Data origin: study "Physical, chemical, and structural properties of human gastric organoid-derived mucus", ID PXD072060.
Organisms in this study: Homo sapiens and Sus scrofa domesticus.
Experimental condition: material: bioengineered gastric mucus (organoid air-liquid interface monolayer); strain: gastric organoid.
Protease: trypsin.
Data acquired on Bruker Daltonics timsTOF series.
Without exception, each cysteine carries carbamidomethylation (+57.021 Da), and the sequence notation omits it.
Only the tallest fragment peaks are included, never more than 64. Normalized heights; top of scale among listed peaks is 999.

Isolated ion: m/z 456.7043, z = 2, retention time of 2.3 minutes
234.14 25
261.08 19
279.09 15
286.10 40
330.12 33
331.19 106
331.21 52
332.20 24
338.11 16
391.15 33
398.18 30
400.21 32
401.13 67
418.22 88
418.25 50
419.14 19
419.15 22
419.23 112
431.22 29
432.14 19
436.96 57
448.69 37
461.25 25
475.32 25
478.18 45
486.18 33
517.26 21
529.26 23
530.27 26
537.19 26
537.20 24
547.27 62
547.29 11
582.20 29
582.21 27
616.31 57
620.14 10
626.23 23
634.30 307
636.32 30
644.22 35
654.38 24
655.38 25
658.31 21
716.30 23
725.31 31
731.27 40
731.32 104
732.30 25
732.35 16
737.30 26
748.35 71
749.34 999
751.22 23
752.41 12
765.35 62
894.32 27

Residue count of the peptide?
It has 8 residues.

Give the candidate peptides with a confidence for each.
YDSSEPSK
Conf.: very likely, 90%

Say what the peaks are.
{"749.34": "y7", "634.30": "y6", "331.19": "y3", "731.32": "y7-H2O", "547.27": "y5", "582.20": "b5", "732.30": "y7-NH3", "234.14": "y2", "529.26": "y5-H2O", "419.14": "int(DSSE)", "279.09": "b2"}

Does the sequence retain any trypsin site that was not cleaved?
It has none.

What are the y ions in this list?
y2, y3, y5, y6 and y7.

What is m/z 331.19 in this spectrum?
m/z 331.19 is y3: the last 3 residues (PSK), charge 1+.

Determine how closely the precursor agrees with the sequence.
The calculated value is m/z 456.7009, and the resulting error is +7.5 ppm.